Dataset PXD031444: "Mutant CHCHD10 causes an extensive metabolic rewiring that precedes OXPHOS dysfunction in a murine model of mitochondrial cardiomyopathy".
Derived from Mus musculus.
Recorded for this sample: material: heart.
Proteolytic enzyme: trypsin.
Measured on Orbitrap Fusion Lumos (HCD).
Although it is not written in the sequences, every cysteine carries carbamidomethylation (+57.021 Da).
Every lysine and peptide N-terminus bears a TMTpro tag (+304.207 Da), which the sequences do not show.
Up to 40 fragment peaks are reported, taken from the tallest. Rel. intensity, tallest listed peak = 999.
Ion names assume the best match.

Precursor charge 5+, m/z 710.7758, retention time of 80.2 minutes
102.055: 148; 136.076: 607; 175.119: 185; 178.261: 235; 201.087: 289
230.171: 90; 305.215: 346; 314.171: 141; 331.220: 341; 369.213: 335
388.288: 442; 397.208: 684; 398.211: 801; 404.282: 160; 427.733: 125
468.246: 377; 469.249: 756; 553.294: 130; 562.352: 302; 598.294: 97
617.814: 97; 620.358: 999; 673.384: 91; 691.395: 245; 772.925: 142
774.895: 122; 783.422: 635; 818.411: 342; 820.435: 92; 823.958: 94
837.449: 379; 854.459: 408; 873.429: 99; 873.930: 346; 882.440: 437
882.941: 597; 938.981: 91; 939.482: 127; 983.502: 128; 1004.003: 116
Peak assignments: {"E immonium": 102.06, "Y immonium": 136.08, "y1+": 175.12, "internal AE": 201.09, "cleaved tag": 305.22, "y2+": 331.22, "b1+": 404.28, "y10++": 553.29, "internal EK": 562.35, "y11++": 617.81, "b3+": 620.36, "internal EEK-H2O": 673.38, "internal EEK": 691.40, "b8++": 772.93, "y14++": 774.90, "b4+": 783.42, "y15++": 818.41, "internal EEKE": 820.44, "b9++": 837.45, "b5+": 854.46, "y16-H2O++": 873.43, "y16-NH3++": 873.93, "y16++": 882.44, "y16++ isotope": 882.94, "y17++": 938.98, "y17++ isotope": 939.48, "b6+": 983.50}
Interpretation: VTDYAEEKEIQSSNLETAMSVIGDRR
Match probability: 0.99
Error: +4.2 ppm
Source protein: Huntingtin-interacting protein K (Hypk, Q9CR41)
Location: 38-63